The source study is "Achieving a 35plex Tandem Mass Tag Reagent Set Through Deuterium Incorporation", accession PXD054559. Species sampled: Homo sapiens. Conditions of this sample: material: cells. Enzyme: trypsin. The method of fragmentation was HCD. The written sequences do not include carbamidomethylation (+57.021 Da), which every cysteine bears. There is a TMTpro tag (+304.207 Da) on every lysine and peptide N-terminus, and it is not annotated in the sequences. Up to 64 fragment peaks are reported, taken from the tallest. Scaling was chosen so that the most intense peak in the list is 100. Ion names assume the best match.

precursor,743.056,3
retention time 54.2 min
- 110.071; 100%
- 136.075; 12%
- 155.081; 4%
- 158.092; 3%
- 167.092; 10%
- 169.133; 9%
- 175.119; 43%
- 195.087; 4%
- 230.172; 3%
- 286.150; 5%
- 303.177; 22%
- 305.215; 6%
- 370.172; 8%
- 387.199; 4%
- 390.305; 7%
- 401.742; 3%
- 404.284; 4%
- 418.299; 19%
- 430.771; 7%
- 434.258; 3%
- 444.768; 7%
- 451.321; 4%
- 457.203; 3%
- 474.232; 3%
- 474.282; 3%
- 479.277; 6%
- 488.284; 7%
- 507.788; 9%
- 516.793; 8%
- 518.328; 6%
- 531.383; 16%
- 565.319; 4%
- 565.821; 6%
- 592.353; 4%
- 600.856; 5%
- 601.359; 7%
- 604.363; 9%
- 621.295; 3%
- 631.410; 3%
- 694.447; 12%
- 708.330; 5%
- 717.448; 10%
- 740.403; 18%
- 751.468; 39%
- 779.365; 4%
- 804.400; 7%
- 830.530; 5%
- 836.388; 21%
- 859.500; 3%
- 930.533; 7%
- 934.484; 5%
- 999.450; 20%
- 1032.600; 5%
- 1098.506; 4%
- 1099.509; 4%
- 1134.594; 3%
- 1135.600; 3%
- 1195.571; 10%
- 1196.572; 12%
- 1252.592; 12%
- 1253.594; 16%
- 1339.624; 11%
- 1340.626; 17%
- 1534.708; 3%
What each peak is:
175.119 y1
387.199 y3
474.232 y4
621.295 y5
708.330 y6
779.365 y7
836.388 y8
999.450 y9
1098.506 y10
1195.571 y11
1252.592 y12
1339.624 y13
418.299 b1
531.383 b2
694.447 b3
751.468 b4
444.768 b5^2
488.284 b6^2
516.793 b7^2
565.319 b8^2
158.092 y1-NH3
370.172 y3-NH3
457.203 y4-NH3
479.277 b6-H2O^2
507.788 b7-H2O^2
390.305 a1
155.081 internal-GP
167.092 internal-GH-CO
195.087 internal-GH
110.071 imm H
136.075 imm Y
305.215 cleaved tag
565.821 b8^2 13C
1099.509 y10 13C
1196.572 y11 13C
1253.594 y12 13C
1340.626 y13 13C
Best candidate: ILYGHSGPVYGASFSPDR
Probability: 99%
PTMs: only the fixed ones | Formula: C96[13C]7H152N24[15N]2O29 | Calculated mass: 2226.1394 Da | Intensity explained: 74% | Backbone bonds with an ion: 16 of 17 | Species: Homo sapiens | Measured neutral mass: 2226.146 Da
Likely interfering peptide: VNINGGAVSLGHPIGM[Oxidation]SGAR, charge 3, m/z 743.07; its peaks: y3 303.177, b2 518.328, b3 631.410, y8 804.400, b6 859.500, b7 930.533